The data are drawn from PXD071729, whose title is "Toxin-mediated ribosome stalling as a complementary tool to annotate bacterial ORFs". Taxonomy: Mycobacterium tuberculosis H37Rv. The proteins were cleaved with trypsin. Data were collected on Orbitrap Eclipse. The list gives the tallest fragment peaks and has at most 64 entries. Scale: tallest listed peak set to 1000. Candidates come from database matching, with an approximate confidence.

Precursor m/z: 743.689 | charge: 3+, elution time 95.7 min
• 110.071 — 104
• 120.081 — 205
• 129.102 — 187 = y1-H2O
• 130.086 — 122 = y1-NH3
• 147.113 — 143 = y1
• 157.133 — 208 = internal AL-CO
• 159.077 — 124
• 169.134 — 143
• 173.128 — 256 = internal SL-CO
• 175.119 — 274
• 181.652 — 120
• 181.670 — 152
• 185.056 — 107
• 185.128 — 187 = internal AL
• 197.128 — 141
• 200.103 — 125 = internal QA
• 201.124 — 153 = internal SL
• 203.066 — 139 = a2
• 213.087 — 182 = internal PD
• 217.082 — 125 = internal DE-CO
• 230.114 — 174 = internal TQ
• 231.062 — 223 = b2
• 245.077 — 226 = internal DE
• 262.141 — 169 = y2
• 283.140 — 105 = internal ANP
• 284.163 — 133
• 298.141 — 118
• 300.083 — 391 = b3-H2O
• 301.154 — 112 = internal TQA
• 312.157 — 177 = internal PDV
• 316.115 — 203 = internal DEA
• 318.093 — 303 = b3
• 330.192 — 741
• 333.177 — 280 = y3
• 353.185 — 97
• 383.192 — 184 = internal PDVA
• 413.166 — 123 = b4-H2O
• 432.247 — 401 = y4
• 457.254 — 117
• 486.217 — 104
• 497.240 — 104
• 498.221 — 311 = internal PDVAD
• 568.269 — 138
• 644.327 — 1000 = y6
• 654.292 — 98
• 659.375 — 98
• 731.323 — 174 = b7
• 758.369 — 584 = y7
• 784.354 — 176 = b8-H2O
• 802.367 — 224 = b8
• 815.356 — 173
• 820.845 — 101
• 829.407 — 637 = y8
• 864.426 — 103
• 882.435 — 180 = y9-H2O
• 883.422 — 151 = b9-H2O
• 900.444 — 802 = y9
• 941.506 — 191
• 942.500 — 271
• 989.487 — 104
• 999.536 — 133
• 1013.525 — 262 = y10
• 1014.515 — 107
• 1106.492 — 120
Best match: DDSLTQAAVDEALAANPDVADK (secure, 99%)
Modifications: none; Monoisotopic mass: 2228.0445 Da; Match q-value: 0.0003; Residues the ladder does not order: L4-A7, V9-A12, P17-D18